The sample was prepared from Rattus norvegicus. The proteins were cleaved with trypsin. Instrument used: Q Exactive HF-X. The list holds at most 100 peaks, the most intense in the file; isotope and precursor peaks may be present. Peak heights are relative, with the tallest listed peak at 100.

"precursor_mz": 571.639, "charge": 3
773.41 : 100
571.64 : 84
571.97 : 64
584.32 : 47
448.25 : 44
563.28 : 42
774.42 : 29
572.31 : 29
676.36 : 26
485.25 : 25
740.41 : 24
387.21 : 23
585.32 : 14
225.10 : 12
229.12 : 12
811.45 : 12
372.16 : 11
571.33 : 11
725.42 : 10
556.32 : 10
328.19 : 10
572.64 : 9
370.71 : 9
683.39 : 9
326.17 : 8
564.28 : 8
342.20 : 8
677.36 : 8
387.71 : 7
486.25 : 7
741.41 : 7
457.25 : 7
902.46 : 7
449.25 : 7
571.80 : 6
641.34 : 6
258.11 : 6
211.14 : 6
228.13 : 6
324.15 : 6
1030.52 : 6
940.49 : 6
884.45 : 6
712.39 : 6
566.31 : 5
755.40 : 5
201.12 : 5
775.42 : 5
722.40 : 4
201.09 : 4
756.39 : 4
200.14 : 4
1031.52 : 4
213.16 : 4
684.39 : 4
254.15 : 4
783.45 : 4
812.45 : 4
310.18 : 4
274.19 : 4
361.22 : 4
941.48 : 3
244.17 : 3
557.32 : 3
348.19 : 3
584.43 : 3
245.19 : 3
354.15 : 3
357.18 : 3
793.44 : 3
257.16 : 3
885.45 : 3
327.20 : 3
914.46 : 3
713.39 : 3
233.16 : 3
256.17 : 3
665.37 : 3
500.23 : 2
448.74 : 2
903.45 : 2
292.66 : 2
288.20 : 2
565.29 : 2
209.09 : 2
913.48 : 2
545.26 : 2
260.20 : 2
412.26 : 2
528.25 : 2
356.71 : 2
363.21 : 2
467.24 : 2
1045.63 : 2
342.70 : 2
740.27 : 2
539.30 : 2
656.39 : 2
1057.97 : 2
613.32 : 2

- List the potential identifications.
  {"HSFLVVGAEPLDSSVR": "99%"}

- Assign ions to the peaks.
  y_2 +VR	274.19
y_3 +S	361.22
y_4 +S	448.25
y_5 +D	563.28
y_6 +L	676.36
y_7 +P	773.41
y_7++	387.21
y_8 +E	902.46
y_10 +GA	1030.52
b_2 +HS	225.10
b_3 +F	372.16
b_4 +L	485.25
b_5 +V	584.32
b_5++	292.66
b_6 +V	683.39
b_6++	342.20
b_7 +G	740.41
b_7++	370.71
b_8 +A	811.45
b_9 +E	940.49
y_2-NH3	257.16
y_5-H2O	545.26
y_7-H2O	755.40
y_7-NH3	756.39
y_8-H2O	884.45
b_3-H2O	354.15
b_4-H2O	467.24
b_5-H2O	566.31
b_6-H2O	665.37
b_7-H2O	722.40
b_8-H2O	793.44
a_8	783.45
precursor+++	571.64
internal LV	213.16
internal LD	229.12
internal GAE	258.11
internal PLD	326.17
internal SFL	348.19
internal VGAE	357.18
b_6++ iso1	342.70
y_7++ iso1	387.71
y_4 iso1	449.25
b_4 iso1	486.25
y_5 iso1	564.28
precursor+++ iso1	571.97
precursor+++ iso2	572.31
precursor+++ iso3	572.64
b_5 iso1	585.32
y_6 iso1	677.36
b_6 iso1	684.39
b_7 iso1	741.41
y_7 iso1	774.42
y_7 iso2	775.42
b_8 iso1	812.45
y_8-H2O iso1	885.45
y_10 iso1	1031.52